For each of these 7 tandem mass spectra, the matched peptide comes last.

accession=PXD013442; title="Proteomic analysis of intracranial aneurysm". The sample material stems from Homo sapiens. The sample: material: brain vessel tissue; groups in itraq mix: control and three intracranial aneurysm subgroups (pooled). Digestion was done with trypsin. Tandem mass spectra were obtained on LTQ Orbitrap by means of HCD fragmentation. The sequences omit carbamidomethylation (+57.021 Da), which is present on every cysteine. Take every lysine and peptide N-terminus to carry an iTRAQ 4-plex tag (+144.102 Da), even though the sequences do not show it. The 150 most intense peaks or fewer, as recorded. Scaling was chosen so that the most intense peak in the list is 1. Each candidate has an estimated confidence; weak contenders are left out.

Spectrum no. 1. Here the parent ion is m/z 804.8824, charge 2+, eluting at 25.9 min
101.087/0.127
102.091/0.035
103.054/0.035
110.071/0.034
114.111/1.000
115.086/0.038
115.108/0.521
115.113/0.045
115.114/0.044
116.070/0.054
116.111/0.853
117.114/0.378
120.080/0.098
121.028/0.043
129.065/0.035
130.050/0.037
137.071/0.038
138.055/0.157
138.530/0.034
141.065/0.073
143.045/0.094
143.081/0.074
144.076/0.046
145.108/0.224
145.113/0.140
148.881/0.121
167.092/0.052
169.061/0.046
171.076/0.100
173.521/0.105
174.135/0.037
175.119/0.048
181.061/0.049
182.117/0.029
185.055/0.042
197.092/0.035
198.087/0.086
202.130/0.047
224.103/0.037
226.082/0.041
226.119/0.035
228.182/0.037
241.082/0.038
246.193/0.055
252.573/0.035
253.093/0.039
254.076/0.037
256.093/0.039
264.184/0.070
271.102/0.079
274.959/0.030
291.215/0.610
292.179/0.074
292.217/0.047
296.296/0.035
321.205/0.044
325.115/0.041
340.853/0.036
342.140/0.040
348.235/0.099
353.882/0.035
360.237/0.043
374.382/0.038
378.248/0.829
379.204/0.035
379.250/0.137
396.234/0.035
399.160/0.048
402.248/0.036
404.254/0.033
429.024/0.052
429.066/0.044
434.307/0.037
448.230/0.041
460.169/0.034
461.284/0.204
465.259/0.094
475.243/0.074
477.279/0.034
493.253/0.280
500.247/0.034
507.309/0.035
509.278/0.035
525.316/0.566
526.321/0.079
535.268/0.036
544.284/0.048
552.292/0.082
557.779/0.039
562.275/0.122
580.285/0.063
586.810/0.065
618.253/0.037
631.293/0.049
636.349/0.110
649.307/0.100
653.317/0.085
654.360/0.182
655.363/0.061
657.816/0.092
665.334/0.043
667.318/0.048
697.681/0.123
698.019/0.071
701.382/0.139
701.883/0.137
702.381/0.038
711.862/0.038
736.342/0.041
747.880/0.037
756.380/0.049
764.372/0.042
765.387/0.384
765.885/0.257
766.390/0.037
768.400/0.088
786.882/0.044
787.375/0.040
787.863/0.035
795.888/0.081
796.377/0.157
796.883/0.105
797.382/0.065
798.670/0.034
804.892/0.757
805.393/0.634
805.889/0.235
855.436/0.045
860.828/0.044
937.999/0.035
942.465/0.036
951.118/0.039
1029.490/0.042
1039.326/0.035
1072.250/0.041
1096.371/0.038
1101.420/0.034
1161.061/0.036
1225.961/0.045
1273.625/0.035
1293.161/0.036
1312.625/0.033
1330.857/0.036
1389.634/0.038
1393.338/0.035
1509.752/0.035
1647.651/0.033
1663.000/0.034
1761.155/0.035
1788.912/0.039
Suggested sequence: FSNSSSSNEFSK
Probability: 90%
Modified residues: only the fixed ones
Matched intensity: 60%
From protein: Filaggrin-2 (FLG2, Q5D862)
Fragment annotation:
* 291.215 = y1
* 378.248 = y2
* 525.316 = y3
* 654.360 = y4
* 768.400 = y5
* 855.436 = y6
* 942.465 = y7
* 1029.490 = y8
* 292.179 = b1
* 493.253 = b3
* 580.285 = b4
* 667.318 = b5
* 360.237 = y2-H2O
* 507.309 = y3-H2O
* 636.349 = y4-H2O
* 475.243 = b3-H2O
* 562.275 = b4-H2O
* 649.307 = b5-H2O
* 736.342 = b6-H2O
* 264.184 = a1
* 465.259 = a3
* 552.292 = a4
* 795.888 = precursor-H2O^2
* 796.377 = precursor-NH3^2
* 804.892 = precursor^2
* 120.080 = immonium F
* 145.108 = tag ion
* 114.111 = reporter
* 115.108 = reporter
* 115.113 = reporter
* 115.114 = reporter
* 116.111 = reporter
* 117.114 = reporter
* 292.217 = y1 iso1
* 379.250 = y2 iso1
* 526.321 = y3 iso1
* 655.363 = y4 iso1
* 796.883 = precursor-NH3^2 iso1
* 797.382 = precursor-NH3^2 iso2
* 805.393 = precursor^2 iso1
* 805.889 = precursor^2 iso2

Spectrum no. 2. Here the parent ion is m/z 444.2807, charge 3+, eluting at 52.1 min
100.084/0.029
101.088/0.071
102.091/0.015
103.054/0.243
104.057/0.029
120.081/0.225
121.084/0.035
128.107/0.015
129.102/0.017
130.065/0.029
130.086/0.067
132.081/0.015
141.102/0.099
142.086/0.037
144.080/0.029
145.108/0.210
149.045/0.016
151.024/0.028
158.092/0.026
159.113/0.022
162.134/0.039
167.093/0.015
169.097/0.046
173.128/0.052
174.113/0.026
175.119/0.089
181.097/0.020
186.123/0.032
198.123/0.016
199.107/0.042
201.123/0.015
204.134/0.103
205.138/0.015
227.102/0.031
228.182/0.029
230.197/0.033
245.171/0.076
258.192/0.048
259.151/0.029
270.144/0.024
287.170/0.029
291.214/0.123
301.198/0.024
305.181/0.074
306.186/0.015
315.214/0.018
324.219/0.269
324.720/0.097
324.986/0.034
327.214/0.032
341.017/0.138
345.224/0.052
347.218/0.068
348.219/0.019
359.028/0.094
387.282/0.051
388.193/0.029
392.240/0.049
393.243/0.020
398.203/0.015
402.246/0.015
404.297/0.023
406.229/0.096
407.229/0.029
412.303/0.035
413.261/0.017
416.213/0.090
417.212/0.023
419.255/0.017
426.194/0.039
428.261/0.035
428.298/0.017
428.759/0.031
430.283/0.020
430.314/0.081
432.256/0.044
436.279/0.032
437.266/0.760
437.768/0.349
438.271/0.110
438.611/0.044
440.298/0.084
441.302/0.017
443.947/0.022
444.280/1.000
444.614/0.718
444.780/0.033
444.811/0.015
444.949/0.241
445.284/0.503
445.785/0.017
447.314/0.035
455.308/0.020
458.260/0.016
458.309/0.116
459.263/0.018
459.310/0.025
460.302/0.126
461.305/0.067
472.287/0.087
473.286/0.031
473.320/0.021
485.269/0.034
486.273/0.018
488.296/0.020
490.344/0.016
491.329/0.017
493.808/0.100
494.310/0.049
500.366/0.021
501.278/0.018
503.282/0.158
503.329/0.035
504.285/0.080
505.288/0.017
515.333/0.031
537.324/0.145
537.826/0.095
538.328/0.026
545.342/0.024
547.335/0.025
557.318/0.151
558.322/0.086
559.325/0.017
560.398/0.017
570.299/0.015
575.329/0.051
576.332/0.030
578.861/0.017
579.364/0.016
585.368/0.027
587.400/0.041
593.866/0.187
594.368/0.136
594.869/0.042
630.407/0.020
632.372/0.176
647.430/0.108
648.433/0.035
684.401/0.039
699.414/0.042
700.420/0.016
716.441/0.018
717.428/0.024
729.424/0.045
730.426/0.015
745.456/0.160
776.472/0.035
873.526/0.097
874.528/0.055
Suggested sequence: ISLPESLKR
Probability: 99%
Modified residues: only the fixed ones
Matched intensity: 49%
From protein: Complement C3 (C3, P01024)
Fragment annotation:
* 175.119 = y1
* 447.314 = y2
* 560.398 = y3
* 647.430 = y4
* 324.219 = y4^2
* 776.472 = y5
* 873.526 = y6
* 437.266 = y6^2
* 493.808 = y7^2
* 537.324 = y8^2
* 258.192 = b1
* 345.224 = b2
* 458.309 = b3
* 684.401 = b5
* 578.861 = b8^2
* 158.092 = y1-NH3
* 630.407 = y4-NH3
* 315.214 = y4-H2O^2
* 428.261 = y6-H2O^2
* 327.214 = b2-H2O
* 440.298 = b3-H2O
* 230.197 = a1
* 430.314 = a3
* 444.280 = precursor^3
* 455.308 = internal SLK-H2O
* 473.320 = internal SLK
* 699.414 = internal PESLK
* 145.108 = tag ion
* 324.720 = y4^2 iso1
* 428.759 = y6-H2O^2 iso1
* 437.768 = y6^2 iso1
* 438.271 = y6^2 iso2
* 441.302 = b3-H2O iso1
* 444.614 = precursor^3 iso1
* 444.949 = precursor^3 iso2
* 459.310 = b3 iso1
* 494.310 = y7^2 iso1
* 537.826 = y8^2 iso1
* 538.328 = y8^2 iso2
* 579.364 = b8^2 iso1
* 648.433 = y4 iso1
* 700.420 = internal PESLK iso1
* 874.528 = y6 iso1

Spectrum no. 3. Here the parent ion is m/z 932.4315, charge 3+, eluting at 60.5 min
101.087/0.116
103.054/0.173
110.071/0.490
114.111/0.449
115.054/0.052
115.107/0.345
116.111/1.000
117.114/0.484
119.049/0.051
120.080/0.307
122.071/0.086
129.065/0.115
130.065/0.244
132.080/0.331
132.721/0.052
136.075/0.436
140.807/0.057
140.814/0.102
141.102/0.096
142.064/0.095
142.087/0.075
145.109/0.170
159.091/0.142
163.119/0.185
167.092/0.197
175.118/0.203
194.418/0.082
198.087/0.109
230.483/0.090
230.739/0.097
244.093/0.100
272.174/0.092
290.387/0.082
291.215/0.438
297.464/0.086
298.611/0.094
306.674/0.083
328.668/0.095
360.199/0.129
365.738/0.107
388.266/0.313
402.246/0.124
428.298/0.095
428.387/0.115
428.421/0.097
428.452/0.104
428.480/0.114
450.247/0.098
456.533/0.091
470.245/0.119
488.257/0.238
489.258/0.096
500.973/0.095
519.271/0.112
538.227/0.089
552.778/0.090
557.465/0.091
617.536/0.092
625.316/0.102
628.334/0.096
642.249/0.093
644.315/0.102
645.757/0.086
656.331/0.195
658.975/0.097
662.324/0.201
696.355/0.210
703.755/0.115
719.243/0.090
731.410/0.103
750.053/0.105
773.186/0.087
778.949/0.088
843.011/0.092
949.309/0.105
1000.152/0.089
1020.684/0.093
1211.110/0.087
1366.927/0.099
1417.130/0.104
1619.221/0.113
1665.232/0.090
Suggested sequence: TCLHYLGEFGEDQIYEAHQQGR
Probability: 90%
Modified residues: only the fixed ones
Matched intensity: 42%
From protein: Marginal zone B- and B1-cell-specific protein (MZB1, Q8WU39)
Fragment annotation:
* 175.118 = y1
* 360.199 = y3
* 488.257 = y4
* 625.316 = y5
* 696.355 = y6
* 519.271 = b3
* 656.331 = b4
* 328.668 = b4^2
* 470.245 = y4-H2O
* 628.334 = a4
* 110.071 = immonium H
* 120.080 = immonium F
* 136.075 = immonium Y
* 145.109 = tag ion
* 114.111 = reporter
* 115.107 = reporter
* 116.111 = reporter
* 117.114 = reporter
* 489.258 = y4 iso1

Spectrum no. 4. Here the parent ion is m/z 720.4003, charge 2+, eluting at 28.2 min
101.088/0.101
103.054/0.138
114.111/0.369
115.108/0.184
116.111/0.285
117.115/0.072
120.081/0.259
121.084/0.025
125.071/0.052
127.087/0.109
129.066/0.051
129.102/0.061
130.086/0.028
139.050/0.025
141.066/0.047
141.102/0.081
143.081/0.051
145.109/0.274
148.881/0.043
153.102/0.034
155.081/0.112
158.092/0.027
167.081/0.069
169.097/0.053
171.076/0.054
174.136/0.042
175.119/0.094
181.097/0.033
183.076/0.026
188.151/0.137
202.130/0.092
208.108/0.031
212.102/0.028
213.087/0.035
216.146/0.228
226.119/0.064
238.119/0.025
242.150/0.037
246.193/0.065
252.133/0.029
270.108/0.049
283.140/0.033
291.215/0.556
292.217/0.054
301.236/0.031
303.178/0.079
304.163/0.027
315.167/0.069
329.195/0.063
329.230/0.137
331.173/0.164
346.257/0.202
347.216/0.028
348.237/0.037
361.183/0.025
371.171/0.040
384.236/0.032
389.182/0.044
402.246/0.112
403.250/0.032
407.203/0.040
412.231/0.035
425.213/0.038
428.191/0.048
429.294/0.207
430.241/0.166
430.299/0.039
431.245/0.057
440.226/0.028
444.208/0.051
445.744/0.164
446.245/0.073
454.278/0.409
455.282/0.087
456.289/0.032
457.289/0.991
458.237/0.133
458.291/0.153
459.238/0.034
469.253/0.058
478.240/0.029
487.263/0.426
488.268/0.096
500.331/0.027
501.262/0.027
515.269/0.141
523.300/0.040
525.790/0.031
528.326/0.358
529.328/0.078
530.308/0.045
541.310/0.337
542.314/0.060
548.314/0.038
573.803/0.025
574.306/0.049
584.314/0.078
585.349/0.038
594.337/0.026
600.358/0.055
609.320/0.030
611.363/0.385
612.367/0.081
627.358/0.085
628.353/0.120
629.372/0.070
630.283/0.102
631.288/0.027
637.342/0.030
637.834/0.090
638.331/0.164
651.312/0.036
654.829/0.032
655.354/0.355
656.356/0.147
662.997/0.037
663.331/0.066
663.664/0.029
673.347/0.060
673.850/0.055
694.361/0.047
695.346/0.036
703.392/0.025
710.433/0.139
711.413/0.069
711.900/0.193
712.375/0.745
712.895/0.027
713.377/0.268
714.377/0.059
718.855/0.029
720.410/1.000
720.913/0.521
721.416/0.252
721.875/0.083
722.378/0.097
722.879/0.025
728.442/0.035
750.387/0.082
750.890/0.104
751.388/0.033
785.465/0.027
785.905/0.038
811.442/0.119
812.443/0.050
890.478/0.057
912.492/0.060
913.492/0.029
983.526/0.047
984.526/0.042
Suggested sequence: ALQATVGNSYK
Probability: 90%
Modified residues: only the fixed ones
Matched intensity: 61%
From protein: Lysosome-associated membrane glycoprotein 1 (LAMP1, P11279)
Fragment annotation:
* 291.215 = y1
* 454.278 = y2
* 541.310 = y3
* 655.354 = y4
* 712.375 = y5
* 811.442 = y6
* 912.492 = y7
* 983.526 = y8
* 216.146 = b1
* 329.230 = b2
* 457.289 = b3
* 528.326 = b4
* 629.372 = b5
* 728.442 = b6
* 785.465 = b7
* 523.300 = y3-H2O
* 637.342 = y4-H2O
* 638.331 = y4-NH3
* 694.361 = y5-H2O
* 695.346 = y5-NH3
* 611.363 = b5-H2O
* 710.433 = b6-H2O
* 188.151 = a1
* 301.236 = a2
* 429.294 = a3
* 500.331 = a4
* 711.900 = precursor-NH3^2
* 720.410 = precursor^2
* 242.150 = internal LQ
* 145.109 = tag ion
* 114.111 = reporter
* 115.108 = reporter
* 116.111 = reporter
* 117.115 = reporter
* 292.217 = y1 iso1
* 430.299 = a3 iso1
* 455.282 = y2 iso1
* 456.289 = y2 iso2
* 458.291 = b3 iso1
* 529.328 = b4 iso1
* 542.314 = y3 iso1
* 612.367 = b5-H2O iso1
* 656.356 = y4 iso1
* 713.377 = y5 iso1
* 714.377 = y5 iso2
* 720.913 = precursor^2 iso1
* 721.416 = precursor^2 iso2
* 812.443 = y6 iso1
* 913.492 = y7 iso1
* 984.526 = y8 iso1

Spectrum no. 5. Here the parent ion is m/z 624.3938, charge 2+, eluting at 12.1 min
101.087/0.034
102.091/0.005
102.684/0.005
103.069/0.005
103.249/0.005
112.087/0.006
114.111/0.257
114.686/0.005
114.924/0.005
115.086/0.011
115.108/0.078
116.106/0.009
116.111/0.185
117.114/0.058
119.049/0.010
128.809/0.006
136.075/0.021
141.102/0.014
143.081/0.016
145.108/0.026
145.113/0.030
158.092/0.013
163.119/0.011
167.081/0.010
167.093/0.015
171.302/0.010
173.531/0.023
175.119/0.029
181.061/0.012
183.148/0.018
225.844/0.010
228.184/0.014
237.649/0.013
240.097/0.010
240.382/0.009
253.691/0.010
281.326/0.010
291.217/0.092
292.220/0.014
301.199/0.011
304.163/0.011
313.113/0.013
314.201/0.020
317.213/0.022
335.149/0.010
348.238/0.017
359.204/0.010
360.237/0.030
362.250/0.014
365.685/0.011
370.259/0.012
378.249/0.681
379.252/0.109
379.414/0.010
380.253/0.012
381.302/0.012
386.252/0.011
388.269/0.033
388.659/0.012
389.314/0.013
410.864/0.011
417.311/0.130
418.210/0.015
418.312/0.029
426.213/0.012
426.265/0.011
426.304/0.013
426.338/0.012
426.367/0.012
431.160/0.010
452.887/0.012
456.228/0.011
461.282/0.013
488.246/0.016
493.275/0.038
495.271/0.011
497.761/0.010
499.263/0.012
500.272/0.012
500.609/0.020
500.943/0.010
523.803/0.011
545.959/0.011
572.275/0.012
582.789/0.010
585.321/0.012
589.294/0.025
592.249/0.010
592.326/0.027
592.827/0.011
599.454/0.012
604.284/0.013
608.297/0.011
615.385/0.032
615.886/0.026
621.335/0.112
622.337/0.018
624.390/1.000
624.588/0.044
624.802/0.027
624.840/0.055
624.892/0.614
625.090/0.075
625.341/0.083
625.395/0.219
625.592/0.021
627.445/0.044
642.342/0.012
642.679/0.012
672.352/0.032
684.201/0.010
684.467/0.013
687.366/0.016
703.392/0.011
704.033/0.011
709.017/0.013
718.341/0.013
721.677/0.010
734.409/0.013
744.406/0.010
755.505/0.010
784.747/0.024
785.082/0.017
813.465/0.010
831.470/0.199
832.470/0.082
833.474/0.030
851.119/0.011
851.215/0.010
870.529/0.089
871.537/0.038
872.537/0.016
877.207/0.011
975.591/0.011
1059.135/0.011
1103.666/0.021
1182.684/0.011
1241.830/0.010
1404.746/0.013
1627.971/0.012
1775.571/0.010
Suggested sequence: KPIGADSK
Probability: 90%
Modified residues: only the fixed ones
Matched intensity: 59%
From protein: Four and a half LIM domains protein 1 (FHL1, Q13642)
Fragment annotation:
* 291.217 = y1
* 378.249 = y2
* 493.275 = y3
* 621.335 = y5
* 831.470 = y7
* 417.311 = b1
* 627.445 = b3
* 684.467 = b4
* 755.505 = b5
* 870.529 = b6
* 360.237 = y2-H2O
* 359.204 = y6-NH3^2
* 813.465 = y7-H2O
* 389.314 = a1
* 599.454 = a3
* 615.385 = precursor-H2O^2
* 624.390 = precursor^2
* 145.108 = tag ion
* 114.111 = reporter
* 115.108 = reporter
* 116.106 = reporter
* 116.111 = reporter
* 117.114 = reporter
* 292.220 = y1 iso1
* 379.252 = y2 iso1
* 380.253 = y2 iso2
* 418.312 = b1 iso1
* 615.886 = precursor-H2O^2 iso1
* 622.337 = y5 iso1
* 832.470 = y7 iso1
* 833.474 = y7 iso2
* 871.537 = b6 iso1
* 872.537 = b6 iso2

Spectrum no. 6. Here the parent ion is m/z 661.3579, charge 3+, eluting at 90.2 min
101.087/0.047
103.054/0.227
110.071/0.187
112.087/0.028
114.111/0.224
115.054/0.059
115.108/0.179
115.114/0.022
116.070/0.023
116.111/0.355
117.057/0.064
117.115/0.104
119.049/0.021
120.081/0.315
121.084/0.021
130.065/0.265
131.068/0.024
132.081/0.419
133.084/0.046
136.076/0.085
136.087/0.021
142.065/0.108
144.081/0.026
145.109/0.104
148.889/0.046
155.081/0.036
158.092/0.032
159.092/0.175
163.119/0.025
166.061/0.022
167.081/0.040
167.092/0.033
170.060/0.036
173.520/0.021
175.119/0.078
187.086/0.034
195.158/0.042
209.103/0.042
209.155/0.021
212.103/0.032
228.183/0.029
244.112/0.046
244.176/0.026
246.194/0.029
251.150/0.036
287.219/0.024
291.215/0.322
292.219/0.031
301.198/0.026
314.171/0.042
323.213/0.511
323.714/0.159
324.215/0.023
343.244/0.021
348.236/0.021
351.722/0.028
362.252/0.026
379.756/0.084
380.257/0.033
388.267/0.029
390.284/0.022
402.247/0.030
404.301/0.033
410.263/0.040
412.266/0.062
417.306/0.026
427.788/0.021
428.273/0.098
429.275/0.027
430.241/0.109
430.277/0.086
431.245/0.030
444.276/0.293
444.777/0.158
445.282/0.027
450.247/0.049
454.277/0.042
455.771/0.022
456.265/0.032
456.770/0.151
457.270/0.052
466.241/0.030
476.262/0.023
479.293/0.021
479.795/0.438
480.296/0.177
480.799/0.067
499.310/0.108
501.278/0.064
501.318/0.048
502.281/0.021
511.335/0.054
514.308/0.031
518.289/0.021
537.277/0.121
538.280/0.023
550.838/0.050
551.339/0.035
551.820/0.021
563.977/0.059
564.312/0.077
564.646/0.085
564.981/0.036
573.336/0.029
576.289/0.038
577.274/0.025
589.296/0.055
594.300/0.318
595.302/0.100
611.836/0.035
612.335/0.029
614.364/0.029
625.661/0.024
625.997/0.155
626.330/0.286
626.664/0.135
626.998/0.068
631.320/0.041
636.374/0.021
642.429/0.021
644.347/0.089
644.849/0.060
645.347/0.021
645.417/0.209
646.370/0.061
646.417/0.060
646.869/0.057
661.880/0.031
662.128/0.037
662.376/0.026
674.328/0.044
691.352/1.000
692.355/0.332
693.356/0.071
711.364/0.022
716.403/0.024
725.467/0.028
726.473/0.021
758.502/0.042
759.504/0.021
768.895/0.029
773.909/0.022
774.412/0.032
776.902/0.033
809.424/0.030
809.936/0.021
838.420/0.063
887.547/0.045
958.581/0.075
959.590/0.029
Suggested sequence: KLDLEAWFPGSGAFR
Probability: 99%
Modified residues: only the fixed ones
Matched intensity: 53%
From protein: Serine--tRNA ligase, cytoplasmic (SARS1, P49591)
Fragment annotation:
* 175.119 = y1
* 450.247 = y4
* 537.277 = y5
* 594.300 = y6
* 691.352 = y7
* 838.420 = y8
* 417.306 = b1
* 209.155 = b1^2
* 645.417 = b3
* 323.213 = b3^2
* 758.502 = b4
* 379.756 = b4^2
* 887.547 = b5
* 444.276 = b5^2
* 958.581 = b6
* 479.795 = b6^2
* 646.370 = b8^2
* 158.092 = y1-NH3
* 576.289 = y6-H2O
* 577.274 = y6-NH3
* 674.328 = y7-NH3
* 155.081 = internal PG
* 314.171 = internal LEA
* 112.087 = immonium R-NH3
* 120.081 = immonium F
* 159.092 = immonium W
* 145.109 = tag ion
* 114.111 = reporter
* 115.108 = reporter
* 115.114 = reporter
* 116.111 = reporter
* 117.115 = reporter
* 121.084 = immonium F iso1
* 323.714 = b3^2 iso1
* 324.215 = b3^2 iso2
* 380.257 = b4^2 iso1
* 444.777 = b5^2 iso1
* 445.282 = b5^2 iso2
* 480.296 = b6^2 iso1
* 480.799 = b6^2 iso2
* 538.280 = y5 iso1
* 595.302 = y6 iso1
* 646.417 = b3 iso1
* 646.869 = b8^2 iso1
* 692.355 = y7 iso1
* 693.356 = y7 iso2
* 759.504 = b4 iso1
* 959.590 = b6 iso1

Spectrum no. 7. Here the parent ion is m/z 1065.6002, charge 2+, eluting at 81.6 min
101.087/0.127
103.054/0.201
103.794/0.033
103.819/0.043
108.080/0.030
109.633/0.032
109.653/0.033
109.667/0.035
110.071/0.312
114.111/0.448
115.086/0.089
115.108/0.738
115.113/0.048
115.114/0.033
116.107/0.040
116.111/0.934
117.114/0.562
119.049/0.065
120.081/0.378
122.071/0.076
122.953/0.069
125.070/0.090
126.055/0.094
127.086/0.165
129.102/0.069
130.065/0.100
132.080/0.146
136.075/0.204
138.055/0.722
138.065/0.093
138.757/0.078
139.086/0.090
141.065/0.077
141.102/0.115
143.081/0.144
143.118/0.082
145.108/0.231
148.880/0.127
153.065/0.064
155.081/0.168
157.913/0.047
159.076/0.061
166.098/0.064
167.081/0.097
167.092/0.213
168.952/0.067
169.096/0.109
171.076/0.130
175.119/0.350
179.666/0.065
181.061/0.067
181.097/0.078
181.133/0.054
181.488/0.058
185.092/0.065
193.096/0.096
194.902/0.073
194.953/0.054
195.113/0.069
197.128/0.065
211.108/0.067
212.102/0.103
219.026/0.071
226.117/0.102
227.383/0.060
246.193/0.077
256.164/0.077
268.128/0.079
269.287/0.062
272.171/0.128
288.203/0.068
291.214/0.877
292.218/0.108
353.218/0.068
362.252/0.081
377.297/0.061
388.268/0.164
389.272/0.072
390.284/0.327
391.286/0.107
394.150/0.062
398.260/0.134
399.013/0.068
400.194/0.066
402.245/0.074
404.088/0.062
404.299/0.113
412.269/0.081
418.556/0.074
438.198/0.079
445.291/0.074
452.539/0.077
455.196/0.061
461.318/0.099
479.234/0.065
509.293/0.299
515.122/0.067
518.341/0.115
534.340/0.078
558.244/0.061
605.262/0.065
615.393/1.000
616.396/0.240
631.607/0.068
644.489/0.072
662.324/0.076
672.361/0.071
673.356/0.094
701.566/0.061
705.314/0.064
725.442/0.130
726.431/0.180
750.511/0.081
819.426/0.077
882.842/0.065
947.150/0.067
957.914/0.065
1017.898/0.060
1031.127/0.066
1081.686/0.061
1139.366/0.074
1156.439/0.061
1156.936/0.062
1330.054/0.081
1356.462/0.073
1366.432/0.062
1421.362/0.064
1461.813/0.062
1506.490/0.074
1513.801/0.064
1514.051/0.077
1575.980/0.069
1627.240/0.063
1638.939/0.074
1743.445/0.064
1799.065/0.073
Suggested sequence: VHQYFNVELIQPGAVK
Probability: 99%
Modified residues: only the fixed ones
Matched intensity: 43%
From protein: Complement C3 (C3, P01024)
Fragment annotation:
* 291.214 = y1
* 390.284 = y2
* 461.318 = y3
* 518.341 = y4
* 615.393 = y5
* 509.293 = b3
* 672.361 = b4
* 819.426 = b5
* 726.431 = y6-NH3
* 226.117 = internal PGA
* 110.071 = immonium H
* 120.081 = immonium F
* 136.075 = immonium Y
* 145.108 = tag ion
* 114.111 = reporter
* 115.108 = reporter
* 115.113 = reporter
* 115.114 = reporter
* 116.107 = reporter
* 116.111 = reporter
* 117.114 = reporter
* 292.218 = y1 iso1
* 391.286 = y2 iso1
* 616.396 = y5 iso1